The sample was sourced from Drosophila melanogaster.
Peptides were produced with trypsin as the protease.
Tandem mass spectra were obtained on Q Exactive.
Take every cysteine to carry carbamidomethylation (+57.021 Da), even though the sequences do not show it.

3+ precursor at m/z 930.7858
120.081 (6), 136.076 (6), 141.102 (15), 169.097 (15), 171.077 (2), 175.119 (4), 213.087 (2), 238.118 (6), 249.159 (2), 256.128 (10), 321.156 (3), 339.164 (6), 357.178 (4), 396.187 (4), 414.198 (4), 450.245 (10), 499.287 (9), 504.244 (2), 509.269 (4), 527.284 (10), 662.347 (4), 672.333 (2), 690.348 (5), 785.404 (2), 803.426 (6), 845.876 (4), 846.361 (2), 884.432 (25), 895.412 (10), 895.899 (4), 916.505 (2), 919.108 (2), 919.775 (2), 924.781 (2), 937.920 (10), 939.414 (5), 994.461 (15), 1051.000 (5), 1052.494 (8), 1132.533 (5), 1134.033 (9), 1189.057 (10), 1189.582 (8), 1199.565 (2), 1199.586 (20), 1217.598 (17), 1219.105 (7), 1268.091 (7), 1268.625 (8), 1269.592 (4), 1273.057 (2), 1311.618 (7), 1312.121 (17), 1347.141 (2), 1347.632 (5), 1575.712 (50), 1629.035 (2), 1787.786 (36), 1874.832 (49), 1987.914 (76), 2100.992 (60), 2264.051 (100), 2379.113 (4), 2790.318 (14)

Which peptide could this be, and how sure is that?
PASTGLYILSPDFNDLSDYRDQFR (0.99)

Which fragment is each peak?
- 120.081: F immonium
- 136.076: Y immonium
- 141.102: a2
- 169.097: b2
- 175.119: y1
- 213.087: PD internal
- 238.118: b3-18
- 256.128: b3
- 339.164: b4-18
- 357.178: b4
- 396.187: b5-18
- 414.198: b5
- 450.245: y3
- 499.287: a6
- 509.269: b6-18
- 527.284: b6
- 662.347: a7
- 672.333: b7-18
- 690.348: b7
- 785.404: b8-18
- 803.426: b8
- 845.876: y13(2+)
- 884.432: y6
- 916.505: b9
- 924.781: p-18(3+)
- 937.920: y15(2+)
- 994.461: y16(2+)
- 1051.000: y17(2+)
- 1132.533: y18(2+)
- 1189.057: y19(2+)
- 1199.586: y9
- 1217.598: y20(2+)
- 1268.091: y21(2+)
- 1311.618: y22(2+)
- 1312.121: y22(2+)+i
- 1347.141: y23(2+)
- 1347.632: y23(2+)+i
- 1575.712: y12
- 1787.786: y14
- 1874.832: y15
- 1987.914: y16
- 2100.992: y17
- 2264.051: y18
- 2790.318: p